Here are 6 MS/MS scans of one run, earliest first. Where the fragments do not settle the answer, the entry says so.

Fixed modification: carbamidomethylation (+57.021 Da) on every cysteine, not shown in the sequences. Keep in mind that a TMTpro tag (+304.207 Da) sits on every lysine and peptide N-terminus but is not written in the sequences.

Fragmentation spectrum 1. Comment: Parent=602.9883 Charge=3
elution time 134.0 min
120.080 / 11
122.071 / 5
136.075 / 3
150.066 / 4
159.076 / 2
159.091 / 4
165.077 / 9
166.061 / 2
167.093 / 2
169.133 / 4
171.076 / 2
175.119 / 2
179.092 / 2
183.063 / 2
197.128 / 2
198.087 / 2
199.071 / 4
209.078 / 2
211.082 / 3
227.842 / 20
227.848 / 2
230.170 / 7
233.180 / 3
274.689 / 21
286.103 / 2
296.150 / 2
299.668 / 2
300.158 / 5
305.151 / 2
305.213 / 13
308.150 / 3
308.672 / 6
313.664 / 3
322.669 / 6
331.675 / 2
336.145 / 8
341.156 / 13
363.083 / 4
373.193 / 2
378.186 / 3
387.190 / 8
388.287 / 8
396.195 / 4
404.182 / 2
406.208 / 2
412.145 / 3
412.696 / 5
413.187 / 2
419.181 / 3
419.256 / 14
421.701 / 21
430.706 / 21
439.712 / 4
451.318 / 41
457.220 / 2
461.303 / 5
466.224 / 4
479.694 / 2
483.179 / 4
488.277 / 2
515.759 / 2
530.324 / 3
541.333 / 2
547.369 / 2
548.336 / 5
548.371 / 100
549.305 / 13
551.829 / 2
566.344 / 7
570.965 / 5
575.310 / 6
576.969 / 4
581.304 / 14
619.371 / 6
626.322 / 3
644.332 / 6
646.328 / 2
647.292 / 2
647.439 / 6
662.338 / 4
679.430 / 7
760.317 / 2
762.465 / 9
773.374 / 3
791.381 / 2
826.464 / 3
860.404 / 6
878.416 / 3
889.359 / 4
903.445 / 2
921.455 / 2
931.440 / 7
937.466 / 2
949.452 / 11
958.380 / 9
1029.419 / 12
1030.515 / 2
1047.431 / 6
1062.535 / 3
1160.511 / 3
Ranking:
#1 NS(ph)SSESAIVPK - 0.55
#2 NSS(ph)SESAIVPK - 0.35
#3 NSSS(ph)ESAIVPK - 0.10
Localization is not certain.
Explained peaks (first sequence): 274.689 [y2++] | 305.213 [whole tag] | 419.256 [b1+] | 451.318 [y1+] | 488.277 [b2-H3PO4+] | 548.371 [y2+] | 575.310 [b3-H3PO4+] | 647.439 [y3+] | 662.338 [b4-H3PO4+] | 760.317 [b4+] | 791.381 [b5-H3PO4+] | 878.416 [b6-H3PO4+] | 889.359 [b5+] | 949.452 [b7-H3PO4+] | 958.380 [b6-H2O+] | 1029.419 [b7-H2O+] | 1047.431 [b7+] | 1062.535 [b8-H3PO4+] | 1160.511 [b8+]

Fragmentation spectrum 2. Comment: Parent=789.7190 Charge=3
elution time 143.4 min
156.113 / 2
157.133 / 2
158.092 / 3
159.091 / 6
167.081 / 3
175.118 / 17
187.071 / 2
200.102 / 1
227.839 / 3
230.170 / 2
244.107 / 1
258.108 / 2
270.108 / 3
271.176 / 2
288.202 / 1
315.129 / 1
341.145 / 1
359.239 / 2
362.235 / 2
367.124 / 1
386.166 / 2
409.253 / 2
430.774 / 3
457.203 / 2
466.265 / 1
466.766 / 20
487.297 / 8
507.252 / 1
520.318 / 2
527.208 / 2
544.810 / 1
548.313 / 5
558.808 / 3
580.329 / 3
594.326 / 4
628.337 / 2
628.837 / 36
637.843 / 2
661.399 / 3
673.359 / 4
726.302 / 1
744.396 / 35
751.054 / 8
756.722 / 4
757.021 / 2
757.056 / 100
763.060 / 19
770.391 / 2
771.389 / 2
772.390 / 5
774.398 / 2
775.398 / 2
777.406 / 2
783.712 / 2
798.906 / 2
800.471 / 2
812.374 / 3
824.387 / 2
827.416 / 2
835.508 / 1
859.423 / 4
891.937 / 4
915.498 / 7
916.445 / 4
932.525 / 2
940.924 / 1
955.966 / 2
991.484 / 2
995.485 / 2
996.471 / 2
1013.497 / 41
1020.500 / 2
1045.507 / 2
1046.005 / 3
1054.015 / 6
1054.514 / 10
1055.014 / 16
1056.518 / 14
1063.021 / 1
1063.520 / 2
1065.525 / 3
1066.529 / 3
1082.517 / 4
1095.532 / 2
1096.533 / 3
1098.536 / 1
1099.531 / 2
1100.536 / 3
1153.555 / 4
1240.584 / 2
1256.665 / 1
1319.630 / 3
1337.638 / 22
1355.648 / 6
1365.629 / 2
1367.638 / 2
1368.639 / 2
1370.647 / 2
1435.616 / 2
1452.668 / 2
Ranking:
#1 GWLRDPSAS(ph)PGDAGEQAIR - 0.99
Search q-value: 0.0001
Explained peaks: 158.092 [y1-NH3+] | 159.091 [imm(W)] | 175.118 [y1+] | 187.071 [DA internal] | 200.102 [QA internal] | 258.108 [EQ internal] | 270.108 [PGD internal] | 271.176 [y2-NH3+] | 288.202 [y2+] | 315.129 [GEQ internal] | 341.145 [PGDA internal] | 359.239 [y3+] | 362.235 [b1+] | 386.166 [AGEQ internal] | 409.253 [b4++] | 466.766 [b5++] | 487.297 [y4+] | 507.252 [y10++] | 520.318 [a2+] | 527.208 [PGDAGE internal] | 548.313 [b2+] | 558.808 [b7++] | 594.326 [b8++] | 628.837 [b9-H3PO4++] | 661.399 [b3+] | 673.359 [y6+] | 744.396 [y7+] | 757.056 [precursor-H3PO4+++] | 783.712 [precursor-H2O+++] | 798.906 [b13-H3PO4++] | 800.471 [b4-NH3+] | 812.374 [b12++] | 827.416 [b14-H3PO4++] | 859.423 [y8+] | 891.937 [b15-H3PO4++] | 915.498 [b5-NH3+] | 916.445 [y9+] | 932.525 [b5+] | 940.924 [b15++] | 955.966 [b16-H3PO4++] | 991.484 [b17-H3PO4++] | 995.485 [y10-H2O+] | 996.471 [y10-NH3+] | 1013.497 [y10+] | 1082.517 [y11-H3PO4+] | 1153.555 [y12-H3PO4+] | 1240.584 [y13-H3PO4+] | 1256.665 [b9-H3PO4+] | 1435.616 [y14+] | 1452.668 [y15-H3PO4+]

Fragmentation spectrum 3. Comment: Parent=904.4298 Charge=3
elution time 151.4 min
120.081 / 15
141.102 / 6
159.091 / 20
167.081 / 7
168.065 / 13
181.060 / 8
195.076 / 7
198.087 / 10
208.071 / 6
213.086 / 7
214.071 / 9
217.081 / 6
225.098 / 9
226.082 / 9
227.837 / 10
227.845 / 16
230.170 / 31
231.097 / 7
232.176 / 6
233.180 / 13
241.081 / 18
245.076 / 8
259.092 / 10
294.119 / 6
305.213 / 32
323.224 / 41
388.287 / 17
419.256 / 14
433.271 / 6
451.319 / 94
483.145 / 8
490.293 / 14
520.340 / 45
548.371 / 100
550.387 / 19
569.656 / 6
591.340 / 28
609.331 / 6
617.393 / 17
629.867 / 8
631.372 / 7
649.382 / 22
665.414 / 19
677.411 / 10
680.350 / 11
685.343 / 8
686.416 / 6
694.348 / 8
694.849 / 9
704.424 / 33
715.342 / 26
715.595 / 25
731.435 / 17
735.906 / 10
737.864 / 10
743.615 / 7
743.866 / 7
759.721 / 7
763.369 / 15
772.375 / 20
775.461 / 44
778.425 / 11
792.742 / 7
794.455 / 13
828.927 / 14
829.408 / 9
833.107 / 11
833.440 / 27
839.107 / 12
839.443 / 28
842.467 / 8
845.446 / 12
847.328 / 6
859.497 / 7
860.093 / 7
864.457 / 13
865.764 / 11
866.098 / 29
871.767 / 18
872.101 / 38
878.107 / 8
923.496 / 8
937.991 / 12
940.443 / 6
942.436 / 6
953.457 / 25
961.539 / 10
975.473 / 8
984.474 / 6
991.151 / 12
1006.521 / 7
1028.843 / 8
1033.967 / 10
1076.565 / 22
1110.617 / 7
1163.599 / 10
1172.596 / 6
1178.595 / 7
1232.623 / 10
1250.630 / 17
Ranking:
#1 NATLAWDSSHSS(ph)IQNS(ph)PK - 0.90
#2 NATLAWDSSHS(ph)SIQNS(ph)PK - 0.05
Localization is not certain.
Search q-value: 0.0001
Explained peaks (first sequence): 159.091 [imm(W)] | 305.213 [whole tag] | 419.256 [b1+] | 451.319 [y1+] | 490.293 [b2+] | 548.371 [y2+] | 591.340 [b3+] | 617.393 [y3-H3PO4+] | 685.343 [b10-H2O++] | 686.416 [b4-H2O+] | 694.348 [b10++] | 694.849 [b10++ iso1] | 704.424 [b4+] | 731.435 [y4-H3PO4+] | 737.864 [b11++] | 772.375 [b12-H3PO4++] | 775.461 [b5+] | 829.408 [y4+] | 859.497 [y5-H3PO4+] | 871.767 [precursor-H3PO4+++] | 872.101 [precursor-H3PO4+++ iso1] | 940.443 [y5-NH3+] | 961.539 [b6+] | 1076.565 [b7+] | 1163.599 [b8+] | 1232.623 [b9-H2O+] | 1250.630 [b9+]

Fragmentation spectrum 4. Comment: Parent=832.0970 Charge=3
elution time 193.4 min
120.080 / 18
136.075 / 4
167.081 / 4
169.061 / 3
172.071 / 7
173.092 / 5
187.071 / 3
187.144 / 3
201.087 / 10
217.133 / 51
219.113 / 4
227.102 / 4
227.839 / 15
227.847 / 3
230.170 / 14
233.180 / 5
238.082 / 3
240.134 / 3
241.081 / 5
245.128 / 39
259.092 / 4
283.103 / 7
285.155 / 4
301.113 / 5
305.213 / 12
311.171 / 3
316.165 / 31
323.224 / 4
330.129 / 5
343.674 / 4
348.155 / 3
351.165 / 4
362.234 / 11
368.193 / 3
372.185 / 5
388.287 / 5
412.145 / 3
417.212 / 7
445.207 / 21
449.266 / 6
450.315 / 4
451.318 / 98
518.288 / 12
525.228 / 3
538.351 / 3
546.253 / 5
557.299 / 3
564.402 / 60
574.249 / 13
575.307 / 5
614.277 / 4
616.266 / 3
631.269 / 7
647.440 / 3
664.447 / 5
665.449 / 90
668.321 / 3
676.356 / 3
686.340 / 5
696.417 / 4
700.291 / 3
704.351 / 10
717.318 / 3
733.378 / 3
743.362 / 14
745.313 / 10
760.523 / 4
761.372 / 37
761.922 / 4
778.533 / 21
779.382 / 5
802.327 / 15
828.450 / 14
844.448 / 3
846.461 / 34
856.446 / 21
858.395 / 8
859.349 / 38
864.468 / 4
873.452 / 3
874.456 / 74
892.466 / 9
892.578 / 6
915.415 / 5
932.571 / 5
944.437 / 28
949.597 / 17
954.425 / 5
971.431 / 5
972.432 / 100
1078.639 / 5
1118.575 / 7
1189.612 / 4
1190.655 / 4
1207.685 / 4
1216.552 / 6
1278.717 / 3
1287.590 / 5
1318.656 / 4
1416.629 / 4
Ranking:
#1 GSS(ph)GEGLPFAEEGNLTIK - 0.95
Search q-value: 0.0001
Explained peaks: 120.080 [imm(F)] | 169.061 [GE-H2O internal] | 172.071 [GN internal] | 173.092 [AE-CO internal] | 187.071 [GE internal] | 201.087 [AE internal] | 217.133 [PF-CO internal] | 219.113 [FA internal] | 241.081 [EE-H2O internal] | 245.128 [PF internal] | 259.092 [EE internal] | 283.103 [EGN-H2O internal] | 285.155 [GNL internal] | 301.113 [EGN internal] | 305.213 [whole tag] | 316.165 [PFA internal] | 330.129 [AEE internal] | 348.155 [FAE internal] | 362.234 [b1+] | 445.207 [PFAE internal] | 449.266 [b2+] | 451.318 [y1+] | 518.288 [b3-H3PO4+] | 564.402 [y2+] | 574.249 [PFAEE internal] | 575.307 [b4-H3PO4+] | 616.266 [b3+] | 631.269 [PFAEEG internal] | 647.440 [y3-H2O+] | 665.449 [y3+] | 704.351 [b5-H3PO4+] | 760.523 [y4-H2O+] | 761.372 [b6-H3PO4+] | 761.922 [y11++] | 778.533 [y4+] | 802.327 [b5+] | 859.349 [b6+] | 874.456 [b7-H3PO4+] | 892.578 [y5+] | 932.571 [y6-NH3+] | 944.437 [a7+] | 949.597 [y6+] | 954.425 [b7-H2O+] | 972.432 [b7+] | 1078.639 [y7+] | 1118.575 [b9-H3PO4+] | 1189.612 [b10-H3PO4+] | 1190.655 [y8-NH3+] | 1207.685 [y8+] | 1216.552 [b9+] | 1278.717 [y9+] | 1287.590 [b10+] | 1318.656 [b11-H3PO4+] | 1416.629 [b11+]

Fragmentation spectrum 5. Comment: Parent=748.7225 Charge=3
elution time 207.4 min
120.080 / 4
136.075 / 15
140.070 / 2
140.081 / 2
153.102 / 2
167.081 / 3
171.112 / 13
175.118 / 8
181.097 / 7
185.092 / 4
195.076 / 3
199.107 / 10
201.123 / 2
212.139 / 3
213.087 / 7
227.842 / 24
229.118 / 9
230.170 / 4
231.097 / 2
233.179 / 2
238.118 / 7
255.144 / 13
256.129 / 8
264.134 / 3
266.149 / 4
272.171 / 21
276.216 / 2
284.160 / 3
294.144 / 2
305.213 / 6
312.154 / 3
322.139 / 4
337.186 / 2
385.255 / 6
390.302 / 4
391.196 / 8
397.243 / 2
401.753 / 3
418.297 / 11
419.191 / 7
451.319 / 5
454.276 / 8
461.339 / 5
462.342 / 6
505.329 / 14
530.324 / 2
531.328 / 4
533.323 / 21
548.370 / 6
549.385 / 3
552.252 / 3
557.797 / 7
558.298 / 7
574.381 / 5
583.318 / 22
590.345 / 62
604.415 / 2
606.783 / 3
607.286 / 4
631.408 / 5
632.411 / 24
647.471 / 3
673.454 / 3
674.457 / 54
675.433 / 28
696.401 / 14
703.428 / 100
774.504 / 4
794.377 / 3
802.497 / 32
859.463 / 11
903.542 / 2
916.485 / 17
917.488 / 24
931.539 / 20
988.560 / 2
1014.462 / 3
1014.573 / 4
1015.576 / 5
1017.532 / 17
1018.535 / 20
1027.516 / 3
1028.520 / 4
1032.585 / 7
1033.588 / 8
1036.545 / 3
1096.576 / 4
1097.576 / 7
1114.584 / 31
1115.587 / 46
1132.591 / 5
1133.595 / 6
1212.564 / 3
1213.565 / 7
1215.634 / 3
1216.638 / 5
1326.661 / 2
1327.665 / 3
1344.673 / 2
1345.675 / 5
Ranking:
#1 LDGLVETPTGYIES(ph)LPR - 0.99
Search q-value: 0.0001
Explained peaks: 136.075 [imm(Y)] | 171.112 [GL internal] | 175.118 [y1+] | 181.097 [TP-H2O internal] | 199.107 [TP internal] | 201.123 [VE-CO internal] | 213.087 [ET-H2O internal] | 229.118 [VE internal] | 231.097 [ET internal] | 238.118 [PTG-H2O internal] | 255.144 [y2-NH3+] | 256.129 [PTG internal] | 272.171 [y2+] | 305.213 [whole tag] | 322.139 [TGY internal] | 385.255 [y3+] | 390.302 [a1+] | 418.297 [b1+] | 419.191 [PTGY internal] | 454.276 [y4-H3PO4+] | 505.329 [a2+] | 533.323 [b2+] | 552.252 [y4+] | 557.797 [y10-H3PO4++] | 558.298 [y10-H3PO4++ iso1] | 583.318 [y5-H3PO4+] | 590.345 [b3+] | 606.783 [y10++] | 607.286 [y10++ iso1] | 675.433 [a4+] | 696.401 [y6-H3PO4+] | 703.428 [b4+] | 774.504 [a5+] | 794.377 [y6+] | 802.497 [b5+] | 859.463 [y7-H3PO4+] | 903.542 [a6+] | 916.485 [y8-H3PO4+] | 931.539 [b6+] | 1014.462 [y8+] | 1014.573 [b7-H2O+] | 1015.576 [b7-H2O+ iso1] | 1017.532 [y9-H3PO4+] | 1018.535 [y9-H3PO4+ iso1] | 1032.585 [b7+] | 1033.588 [b7+ iso1] | 1114.584 [y10-H3PO4+] | 1212.564 [y10+] | 1215.634 [y11-H3PO4+] | 1344.673 [y12-H3PO4+]

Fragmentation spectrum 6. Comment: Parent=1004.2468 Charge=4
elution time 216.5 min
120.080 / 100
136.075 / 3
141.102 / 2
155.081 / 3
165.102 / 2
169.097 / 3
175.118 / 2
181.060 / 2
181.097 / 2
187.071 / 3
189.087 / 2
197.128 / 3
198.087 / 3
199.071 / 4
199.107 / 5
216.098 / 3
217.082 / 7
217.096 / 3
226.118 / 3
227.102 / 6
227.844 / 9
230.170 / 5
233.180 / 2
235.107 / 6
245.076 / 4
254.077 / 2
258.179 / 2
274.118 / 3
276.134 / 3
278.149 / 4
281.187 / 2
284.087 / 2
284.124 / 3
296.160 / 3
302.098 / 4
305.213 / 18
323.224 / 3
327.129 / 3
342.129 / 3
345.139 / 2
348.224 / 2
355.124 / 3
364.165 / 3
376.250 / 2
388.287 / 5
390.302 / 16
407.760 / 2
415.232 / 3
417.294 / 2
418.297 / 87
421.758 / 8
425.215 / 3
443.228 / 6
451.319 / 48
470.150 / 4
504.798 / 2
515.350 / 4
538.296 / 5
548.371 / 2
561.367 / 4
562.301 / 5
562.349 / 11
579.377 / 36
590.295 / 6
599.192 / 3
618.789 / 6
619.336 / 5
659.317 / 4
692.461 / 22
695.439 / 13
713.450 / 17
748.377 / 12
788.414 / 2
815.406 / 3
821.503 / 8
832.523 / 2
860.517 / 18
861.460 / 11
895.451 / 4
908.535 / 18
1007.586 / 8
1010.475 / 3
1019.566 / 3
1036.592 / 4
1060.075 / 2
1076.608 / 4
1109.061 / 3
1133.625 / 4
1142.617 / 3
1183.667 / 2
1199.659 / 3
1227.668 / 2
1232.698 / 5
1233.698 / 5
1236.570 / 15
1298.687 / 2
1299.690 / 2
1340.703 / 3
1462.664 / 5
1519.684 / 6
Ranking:
#1 AQDEIPALS(ph)VSRPQTGLSFLGPEPEDLEDLYSR - 0.30
#2 AQDEIPALSVSRPQTGLS(ph)FLGPEPEDLEDLYSR - 0.25
#3 AQDEIPALSVS(ph)RPQTGLSFLGPEPEDLEDLYSR - 0.20
#4 AQDEIPALSVSRPQT(ph)GLSFLGPEPEDLEDLYSR - 0.15
Localization is not certain.
Explained peaks (first sequence): 120.080 [imm(F)] | 136.075 [imm(Y)] | 175.118 [y1+] | 284.124 [GPE internal] | 305.213 [whole tag] | 342.129 [PED internal] | 376.250 [b1+] | 415.232 [FLGP internal] | 425.215 [y3+] | 538.296 [y4+] | 618.789 [y10++] | 619.336 [b3+] | 748.377 [b4+] | 861.460 [b5+] | 895.451 [y7+] | 1010.475 [y8+] | 1109.061 [b18-H2O++] | 1227.668 [b21-H3PO4++] | 1236.570 [y10+] | 1340.703 [b23-H3PO4++] | 1462.664 [y12+] | 1519.684 [y13+]

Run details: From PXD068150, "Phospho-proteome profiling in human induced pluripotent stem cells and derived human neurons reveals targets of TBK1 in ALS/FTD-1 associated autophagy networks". Sampled organism(s): Homo sapiens. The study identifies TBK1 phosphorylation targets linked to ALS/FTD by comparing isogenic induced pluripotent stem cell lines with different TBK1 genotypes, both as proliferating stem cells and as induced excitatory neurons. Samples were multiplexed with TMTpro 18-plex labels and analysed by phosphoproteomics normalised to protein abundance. Cell pellets lysed in guanidine HCl, reduced, alkylated, LysC/trypsin digested, TMTpro 18-plex labelled and pooled; TiO2 phosphopeptide enrichment with flow-through kept; high-pH reversed-phase fractionation; Orbitrap LC-MS/MS with HCD MS2. The sample: method: TMTpro 18-plex, Orbitrap HCD MS2. Protease used: trypsin. The fragments were produced by HCD.